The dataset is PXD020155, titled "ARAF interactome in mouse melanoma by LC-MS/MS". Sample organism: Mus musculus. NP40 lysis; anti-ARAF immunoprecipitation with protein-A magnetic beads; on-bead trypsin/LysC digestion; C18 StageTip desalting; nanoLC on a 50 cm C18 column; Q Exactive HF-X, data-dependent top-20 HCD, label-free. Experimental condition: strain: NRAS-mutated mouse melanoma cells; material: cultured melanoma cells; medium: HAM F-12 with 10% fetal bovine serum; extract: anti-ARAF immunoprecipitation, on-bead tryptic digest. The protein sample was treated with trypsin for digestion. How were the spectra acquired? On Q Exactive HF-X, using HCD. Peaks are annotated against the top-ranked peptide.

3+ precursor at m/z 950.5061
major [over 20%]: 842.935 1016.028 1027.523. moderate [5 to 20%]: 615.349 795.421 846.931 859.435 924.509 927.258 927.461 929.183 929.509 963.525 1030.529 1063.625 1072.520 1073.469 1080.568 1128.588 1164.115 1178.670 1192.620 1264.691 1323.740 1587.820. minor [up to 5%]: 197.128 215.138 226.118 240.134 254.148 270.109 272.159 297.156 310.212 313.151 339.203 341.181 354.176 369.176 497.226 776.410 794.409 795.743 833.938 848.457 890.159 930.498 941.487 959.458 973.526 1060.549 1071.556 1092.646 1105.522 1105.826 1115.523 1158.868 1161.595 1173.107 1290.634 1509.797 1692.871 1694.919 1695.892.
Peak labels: y6+ at 615.349 | y8+ +PM[Oxidation] at 859.435 | y10+ +PA at 1027.523 | b10+ at 1063.625 | b12+ +PY at 1323.740 | b13+ +W at 1509.797 | b15+ +NA at 1694.919 | y10-CH4SO+ at 963.525 | y17-H2O++ at 941.487
Rank 1: GQLGRPILDIPYWNAKPAPM[Oxidation]PNIGSK
Confidence in the match: fairly high, 90%
Mass error: -3.3 ppm
Intensity explained: 17%
Bond coverage: 7 of 25
Precursor neutral mass: 2848.496 Da